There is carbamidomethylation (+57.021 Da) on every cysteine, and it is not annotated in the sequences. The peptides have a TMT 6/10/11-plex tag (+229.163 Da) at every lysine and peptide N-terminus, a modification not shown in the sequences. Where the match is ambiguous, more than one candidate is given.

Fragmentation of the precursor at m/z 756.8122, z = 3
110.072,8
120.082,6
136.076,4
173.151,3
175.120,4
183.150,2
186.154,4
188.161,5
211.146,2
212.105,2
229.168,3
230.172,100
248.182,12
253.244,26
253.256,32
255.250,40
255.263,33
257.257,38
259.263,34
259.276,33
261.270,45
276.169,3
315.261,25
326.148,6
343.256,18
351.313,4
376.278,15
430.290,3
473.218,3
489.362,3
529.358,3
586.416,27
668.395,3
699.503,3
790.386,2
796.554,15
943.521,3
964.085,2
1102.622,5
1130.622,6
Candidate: IPGGNFQTAKPLPIK (0.99)
Calculated mass: 2267.3974 Da | Mass error: +7.6 ppm | Matched intensity: 39% | Cleavages seen: 8 of 14 | Protein match: Peroxisomal bifunctional enzyme (MGAL_10B016883, A0A8B6C3S0) | Neutral mass: 2267.415 Da | Residues whose order the peaks leave open: P2-N5, F6-Q7, T8-K10
Peak identities:
110.072,8 unassigned
120.082,6 imm F
136.076,4 unassigned
173.151,3 unassigned
175.120,4 unassigned
183.150,2 unassigned
186.154,4 unassigned
188.161,5 unassigned
211.146,2 unassigned
212.105,2 int(PGG)
229.168,3 unassigned
230.172,100 whole tag
248.182,12 unassigned
253.244,26 unassigned
253.256,32 unassigned
255.250,40 unassigned
255.263,33 unassigned
257.257,38 unassigned
259.263,34 unassigned
259.276,33 unassigned
261.270,45 unassigned
276.169,3 unassigned
315.261,25 a1
326.148,6 int(PGGN)
343.256,18 b1
351.313,4 unassigned
376.278,15 y1
430.290,3 unassigned
473.218,3 int(PGGNF)
489.362,3 y2
529.358,3 unassigned
586.416,27 y3
668.395,3 b5
699.503,3 y4
790.386,2 unassigned
796.554,15 y5
943.521,3 b7
964.085,2 unassigned
1102.622,5 unassigned
1130.622,6 unassigned

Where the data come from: Species sampled: Mytilus galloprovincialis. Experimental condition: material: oocytes; multiplexed conditions: seawater control, DMSO 1.5 M, ethylene glycol 1.5 M, each cryoprotectant with flash freezing or monitored slow freezing; fraction: 8. Digestion was done with trypsin. Run on LTQ Orbitrap Elite.